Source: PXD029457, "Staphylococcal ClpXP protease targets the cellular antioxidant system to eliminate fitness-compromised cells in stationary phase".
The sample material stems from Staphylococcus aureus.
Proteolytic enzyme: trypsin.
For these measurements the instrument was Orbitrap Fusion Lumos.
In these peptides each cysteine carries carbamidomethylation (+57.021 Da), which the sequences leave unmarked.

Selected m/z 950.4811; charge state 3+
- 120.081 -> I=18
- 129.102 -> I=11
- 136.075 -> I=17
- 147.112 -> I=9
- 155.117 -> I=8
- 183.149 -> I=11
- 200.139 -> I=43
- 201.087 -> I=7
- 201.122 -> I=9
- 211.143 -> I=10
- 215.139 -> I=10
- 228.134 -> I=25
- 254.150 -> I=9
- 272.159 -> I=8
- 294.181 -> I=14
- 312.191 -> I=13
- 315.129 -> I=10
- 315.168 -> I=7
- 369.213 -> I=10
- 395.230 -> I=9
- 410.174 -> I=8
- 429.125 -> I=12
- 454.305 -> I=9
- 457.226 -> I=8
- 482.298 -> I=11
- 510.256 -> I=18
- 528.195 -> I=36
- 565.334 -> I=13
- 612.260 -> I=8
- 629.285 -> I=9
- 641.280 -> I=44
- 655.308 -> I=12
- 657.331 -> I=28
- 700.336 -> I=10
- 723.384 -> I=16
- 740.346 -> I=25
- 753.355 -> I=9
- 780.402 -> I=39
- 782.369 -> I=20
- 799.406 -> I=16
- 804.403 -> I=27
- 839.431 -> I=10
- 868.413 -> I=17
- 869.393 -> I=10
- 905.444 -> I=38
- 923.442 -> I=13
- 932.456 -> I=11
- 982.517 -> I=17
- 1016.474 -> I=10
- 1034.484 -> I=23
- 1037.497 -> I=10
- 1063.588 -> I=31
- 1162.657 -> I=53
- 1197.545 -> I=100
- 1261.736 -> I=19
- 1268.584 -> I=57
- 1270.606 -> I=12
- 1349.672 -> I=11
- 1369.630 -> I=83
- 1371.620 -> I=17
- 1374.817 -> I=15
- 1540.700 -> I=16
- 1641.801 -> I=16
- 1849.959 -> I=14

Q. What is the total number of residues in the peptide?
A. Its length is 26 residues.

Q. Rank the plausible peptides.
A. NISANEAVSLPLTGITAYETFFDTFK
Probability: 99%
Close rivals: none close

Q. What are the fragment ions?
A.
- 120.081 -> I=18 immonium F
- 129.102 -> I=11 y1-H2O
- 136.075 -> I=17 immonium Y
- 147.112 -> I=9 y1
- 155.117 -> I=8 none
- 183.149 -> I=11 int LP-CO
- 200.139 -> I=43 a2
- 201.087 -> I=7 int EA
- 201.122 -> I=9 int IS
- 211.143 -> I=10 int LP
- 215.139 -> I=10 int LT
- 228.134 -> I=25 b2
- 254.150 -> I=9 int ISA-H2O
- 272.159 -> I=8 int ISA
- 294.181 -> I=14 y2
- 312.191 -> I=13 int PLT
- 315.129 -> I=10 int ANE
- 315.168 -> I=7 b3
- 369.213 -> I=10 int PLTG
- 395.230 -> I=9 y3
- 410.174 -> I=8 int FFD
- 429.125 -> I=12 none
- 454.305 -> I=9 none
- 457.226 -> I=8 none
- 482.298 -> I=11 int PLTGI
- 510.256 -> I=18 y4
- 528.195 -> I=36 none
- 565.334 -> I=13 none
- 612.260 -> I=8 b6-NH3
- 629.285 -> I=9 b6
- 641.280 -> I=44 none
- 655.308 -> I=12 none
- 657.331 -> I=28 y5
- 700.336 -> I=10 b7
- 723.384 -> I=16 none
- 740.346 -> I=25 none
- 753.355 -> I=9 none
- 780.402 -> I=39 none
- 782.369 -> I=20 b8-NH3
- 799.406 -> I=16 b8
- 804.403 -> I=27 y6
- 839.431 -> I=10 none
- 868.413 -> I=17 b9-H2O
- 869.393 -> I=10 b9-NH3
- 905.444 -> I=38 y7
- 923.442 -> I=13 none
- 932.456 -> I=11 none
- 982.517 -> I=17 y17++
- 1016.474 -> I=10 y8-H2O
- 1034.484 -> I=23 y8
- 1037.497 -> I=10 none
- 1063.588 -> I=31 none
- 1162.657 -> I=53 none
- 1197.545 -> I=100 y9
- 1261.736 -> I=19 none
- 1268.584 -> I=57 y10
- 1270.606 -> I=12 none
- 1349.672 -> I=11 none
- 1369.630 -> I=83 y11
- 1371.620 -> I=17 none
- 1374.817 -> I=15 none
- 1540.700 -> I=16 none
- 1641.801 -> I=16 none
- 1849.959 -> I=14 none

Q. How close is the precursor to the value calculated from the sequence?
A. By calculation the m/z is 950.4796, which means an error of +1.5 ppm.

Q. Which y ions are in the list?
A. y1, y2, y3, y4, y5, y6, y7, y8, y9, y10, y11 and y17.

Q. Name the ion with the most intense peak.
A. m/z 1197.545 corresponds to y9, i.e. the last 9 residues (YETFFDTFK), charge 1+.

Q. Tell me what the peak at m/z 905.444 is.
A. At m/z 905.444 the ion is y7, which denotes the last 7 residues (TFFDTFK), charge 1+.